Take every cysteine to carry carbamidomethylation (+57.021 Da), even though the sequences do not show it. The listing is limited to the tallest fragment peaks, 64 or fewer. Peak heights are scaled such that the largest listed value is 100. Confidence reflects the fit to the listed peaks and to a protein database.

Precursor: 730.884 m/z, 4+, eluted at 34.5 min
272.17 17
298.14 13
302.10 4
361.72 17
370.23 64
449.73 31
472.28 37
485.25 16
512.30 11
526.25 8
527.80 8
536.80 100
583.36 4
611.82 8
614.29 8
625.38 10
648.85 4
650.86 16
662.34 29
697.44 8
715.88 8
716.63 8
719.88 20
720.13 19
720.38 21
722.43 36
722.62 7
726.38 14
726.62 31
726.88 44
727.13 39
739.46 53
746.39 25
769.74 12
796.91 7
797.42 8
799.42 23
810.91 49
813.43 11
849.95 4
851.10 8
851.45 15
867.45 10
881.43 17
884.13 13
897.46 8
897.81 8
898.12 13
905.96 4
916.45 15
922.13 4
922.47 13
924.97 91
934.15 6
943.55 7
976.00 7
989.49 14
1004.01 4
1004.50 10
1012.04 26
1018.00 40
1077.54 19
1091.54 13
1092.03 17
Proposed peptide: NVRDEAGRPVQTPAEIDEGFPLTRPR [99%]
PTMs: none
Molecular formula: C125H202N40O41
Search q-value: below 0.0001
Species: Mus musculus
Measured neutral mass: 2919.507 Da
Residues the ladder does not order: N1-R3, A6-R8, P9-Q11, P13-A14, P21-R24, P25-R26
Peak labels: y2 at 272.17, internal PAE at 298.14, internal DEG at 302.10, y6-NH3²⁺ at 361.72, y6²⁺ at 370.23, b8²⁺ at 449.73, y8²⁺ at 472.28, b4 at 485.25, y4-NH3 at 512.30, internal PAEID at 526.25, y9-H2O²⁺ at 527.80, y9²⁺ at 536.80, b11²⁺ at 611.82, b5 at 614.29, y5-NH3 at 625.38, y11²⁺ at 650.86, b12²⁺ at 662.34, y6-NH3 at 722.43, precursor-H2O⁴⁺ at 726.38, precursor-NH3⁴⁺ at 726.62, precursor-NH3⁴⁺ isotope at 726.88, precursor-NH3⁴⁺ 2nd isotope at 727.13, y6 at 739.46, b14²⁺ at 746.39, y21³⁺ at 769.74, y14²⁺ at 799.42, b15²⁺ at 810.91, y15²⁺ at 849.95, y23³⁺ at 851.10, b16²⁺ at 867.45, b8-NH3 at 881.43, b17-NH3²⁺ at 916.45, b17²⁺ at 924.97, y8 at 943.55, b18²⁺ at 989.49, y18²⁺ at 1012.04, b19²⁺ at 1018.00, b10-NH3 at 1077.54, b20²⁺ at 1091.54

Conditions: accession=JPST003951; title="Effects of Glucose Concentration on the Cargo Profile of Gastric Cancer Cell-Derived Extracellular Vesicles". organism=Mus musculus. The digesting enzyme was trypsin. Instrument | Q Exactive.